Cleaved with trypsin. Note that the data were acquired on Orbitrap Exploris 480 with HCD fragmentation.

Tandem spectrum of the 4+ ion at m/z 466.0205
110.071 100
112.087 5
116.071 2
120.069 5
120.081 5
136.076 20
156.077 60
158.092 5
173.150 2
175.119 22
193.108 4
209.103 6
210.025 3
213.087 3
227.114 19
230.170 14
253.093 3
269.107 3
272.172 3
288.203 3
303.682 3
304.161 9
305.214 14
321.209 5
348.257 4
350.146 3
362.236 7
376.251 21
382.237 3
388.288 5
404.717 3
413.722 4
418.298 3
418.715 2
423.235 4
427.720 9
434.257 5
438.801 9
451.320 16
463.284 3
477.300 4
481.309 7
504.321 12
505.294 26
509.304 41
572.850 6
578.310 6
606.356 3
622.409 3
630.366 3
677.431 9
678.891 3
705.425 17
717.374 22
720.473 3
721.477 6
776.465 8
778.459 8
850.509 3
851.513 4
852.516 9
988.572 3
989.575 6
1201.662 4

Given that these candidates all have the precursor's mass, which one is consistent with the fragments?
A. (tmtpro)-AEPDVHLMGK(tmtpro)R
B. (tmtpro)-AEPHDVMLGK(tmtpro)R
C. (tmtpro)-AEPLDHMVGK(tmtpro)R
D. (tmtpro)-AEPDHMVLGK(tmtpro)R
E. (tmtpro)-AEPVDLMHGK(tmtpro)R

Option: D; peptide: (tmtpro)-AEPDHMVLGK(tmtpro)R. Count the b and y ions that match: 8 for A, 7 for B, 5 for C, 11 for D and 5 for E.

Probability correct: 99%
Assignments: 110.071 (immonium H); 112.087 (immonium R-NH3); 158.092 (y_1-NH3); 175.119 (y_1); 305.214 (cleaved tag); 348.257 (a_1); 350.146 (internal PDH); 376.251 (b_1); 382.237 (y_7 3+); 418.715 (b_5-H2O 2+); 427.720 (b_5 2+); 438.801 (y_5 2+); 477.300 (a_2); 504.321 (y_6 2+); 505.294 (b_2); 572.850 (y_7 2+); 630.366 (y_8 2+); 678.891 (y_9 2+); 717.374 (b_4)